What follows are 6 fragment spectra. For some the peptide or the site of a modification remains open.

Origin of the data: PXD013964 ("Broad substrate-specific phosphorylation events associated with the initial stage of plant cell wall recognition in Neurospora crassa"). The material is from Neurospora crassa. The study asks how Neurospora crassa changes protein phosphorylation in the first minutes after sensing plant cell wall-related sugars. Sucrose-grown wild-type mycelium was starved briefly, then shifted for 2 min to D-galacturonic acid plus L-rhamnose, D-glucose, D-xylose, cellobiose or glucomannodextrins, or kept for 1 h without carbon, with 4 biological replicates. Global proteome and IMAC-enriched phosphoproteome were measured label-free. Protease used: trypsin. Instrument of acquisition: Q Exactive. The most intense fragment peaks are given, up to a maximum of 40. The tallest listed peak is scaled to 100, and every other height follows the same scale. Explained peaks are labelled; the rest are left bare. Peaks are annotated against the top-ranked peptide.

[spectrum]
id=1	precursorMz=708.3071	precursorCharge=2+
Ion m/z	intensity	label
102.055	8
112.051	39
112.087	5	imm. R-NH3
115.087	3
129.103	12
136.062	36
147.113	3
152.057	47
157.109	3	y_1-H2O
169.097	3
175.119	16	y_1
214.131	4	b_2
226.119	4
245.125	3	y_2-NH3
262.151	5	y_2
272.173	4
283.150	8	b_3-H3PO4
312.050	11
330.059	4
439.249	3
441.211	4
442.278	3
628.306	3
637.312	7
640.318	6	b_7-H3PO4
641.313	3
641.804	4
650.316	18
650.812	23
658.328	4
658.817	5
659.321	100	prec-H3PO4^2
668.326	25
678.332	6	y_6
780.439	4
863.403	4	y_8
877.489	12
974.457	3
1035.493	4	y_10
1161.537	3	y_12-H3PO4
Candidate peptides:
1) RGS(ph)TAGQPTSMSR (fairly high, 95%)
Monoisotopic mass: 1414.6024 Da
Backbone bonds with an ion: 6 of 12
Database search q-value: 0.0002
Observed mass: 1414.600 Da

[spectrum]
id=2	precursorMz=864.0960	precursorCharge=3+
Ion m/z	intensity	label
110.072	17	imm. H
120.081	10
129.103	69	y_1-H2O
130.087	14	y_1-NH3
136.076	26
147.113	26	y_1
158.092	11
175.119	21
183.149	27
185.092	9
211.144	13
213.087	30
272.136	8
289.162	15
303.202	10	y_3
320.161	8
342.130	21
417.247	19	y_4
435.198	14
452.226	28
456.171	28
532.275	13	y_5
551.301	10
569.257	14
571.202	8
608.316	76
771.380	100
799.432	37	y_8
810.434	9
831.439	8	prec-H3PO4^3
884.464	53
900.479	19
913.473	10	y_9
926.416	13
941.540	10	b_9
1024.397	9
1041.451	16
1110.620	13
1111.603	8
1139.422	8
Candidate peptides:
1) KLNSQTIGVM(ox)ITAS(ph)HNPAVDNGVK (medium, 65%)
2) KLNSQTIGVM(ox)IT(ph)ASHNPAVDNGVK (very low, 20%)
3) another sequence or form (very low, 15%)
The site of the modification is ambiguous.
Observed mass: 2589.266 Da

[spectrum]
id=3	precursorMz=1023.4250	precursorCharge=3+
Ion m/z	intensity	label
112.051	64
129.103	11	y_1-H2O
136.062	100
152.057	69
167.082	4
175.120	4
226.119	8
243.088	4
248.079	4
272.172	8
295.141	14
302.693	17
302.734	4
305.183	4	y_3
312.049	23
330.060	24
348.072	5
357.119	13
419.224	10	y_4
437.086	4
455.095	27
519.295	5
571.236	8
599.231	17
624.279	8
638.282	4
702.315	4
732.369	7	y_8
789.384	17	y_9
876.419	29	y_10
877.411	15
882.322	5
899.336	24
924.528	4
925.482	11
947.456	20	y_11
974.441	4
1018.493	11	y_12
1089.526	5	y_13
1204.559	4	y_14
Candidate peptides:
1) (ac)-GDDM(ox)EVDNAPLS(ph)PQQEDAAASGGANANSAK (fairly high, 90%)
Monoisotopic mass: 3067.2350 Da
Backbone bonds with an ion: 9 of 29
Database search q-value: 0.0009
Observed mass: 3067.253 Da

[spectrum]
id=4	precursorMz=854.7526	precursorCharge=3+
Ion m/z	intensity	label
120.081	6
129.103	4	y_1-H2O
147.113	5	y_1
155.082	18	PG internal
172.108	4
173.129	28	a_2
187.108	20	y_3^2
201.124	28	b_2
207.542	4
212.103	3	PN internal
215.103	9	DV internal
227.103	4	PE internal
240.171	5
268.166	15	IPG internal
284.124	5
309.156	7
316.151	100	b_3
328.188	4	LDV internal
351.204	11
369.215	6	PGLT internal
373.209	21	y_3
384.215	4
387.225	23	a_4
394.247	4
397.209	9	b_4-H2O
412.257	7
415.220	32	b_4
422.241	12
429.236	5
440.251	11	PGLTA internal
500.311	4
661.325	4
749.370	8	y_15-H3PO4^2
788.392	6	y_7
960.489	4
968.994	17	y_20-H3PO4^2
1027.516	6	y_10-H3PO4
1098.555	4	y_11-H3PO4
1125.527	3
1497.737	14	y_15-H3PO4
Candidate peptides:
1) SLDVIPGLTAPNSTAGS(ph)ISGRDPEK (fairly high, 85%)
2) another sequence or form (very low, 15%)
Monoisotopic mass: 2561.2374 Da
Backbone bonds with an ion: 6 of 24
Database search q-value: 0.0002
Observed mass: 2561.236 Da

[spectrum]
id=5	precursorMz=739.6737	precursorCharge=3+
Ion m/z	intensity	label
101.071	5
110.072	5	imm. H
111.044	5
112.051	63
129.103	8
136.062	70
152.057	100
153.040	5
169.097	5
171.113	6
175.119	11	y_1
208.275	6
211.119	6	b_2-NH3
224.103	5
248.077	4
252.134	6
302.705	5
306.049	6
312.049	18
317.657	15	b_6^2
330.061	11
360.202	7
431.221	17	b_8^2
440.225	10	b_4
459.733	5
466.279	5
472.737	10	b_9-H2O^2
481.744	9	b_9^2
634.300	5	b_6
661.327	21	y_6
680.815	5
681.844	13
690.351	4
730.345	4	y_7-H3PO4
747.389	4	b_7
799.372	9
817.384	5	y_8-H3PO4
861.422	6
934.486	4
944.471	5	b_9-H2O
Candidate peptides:
1) ARPDHGLNTPATASS(ph)PTSNSR (medium, 80%)
2) ARPDHGLNTPATAS(ph)SPTSNSR (very low, 5%)
3) another sequence or form (very low, 15%)
The site of the modification is ambiguous.
Observed mass: 2215.999 Da

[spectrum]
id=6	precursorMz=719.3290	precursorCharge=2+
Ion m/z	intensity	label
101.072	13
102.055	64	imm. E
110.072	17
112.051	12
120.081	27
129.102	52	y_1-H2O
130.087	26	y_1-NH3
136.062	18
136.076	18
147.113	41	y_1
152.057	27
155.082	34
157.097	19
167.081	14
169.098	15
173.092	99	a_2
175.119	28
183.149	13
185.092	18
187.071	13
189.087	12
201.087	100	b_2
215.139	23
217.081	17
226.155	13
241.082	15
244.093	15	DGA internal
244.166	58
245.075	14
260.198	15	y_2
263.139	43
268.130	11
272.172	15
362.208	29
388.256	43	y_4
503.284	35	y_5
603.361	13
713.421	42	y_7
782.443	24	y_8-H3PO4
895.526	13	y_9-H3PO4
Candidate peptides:
1) AEEDLS(ph)PIDGALK (high, 99%)
Monoisotopic mass: 1436.6436 Da
Backbone bonds with an ion: 6 of 12
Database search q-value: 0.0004
Observed mass: 1436.643 Da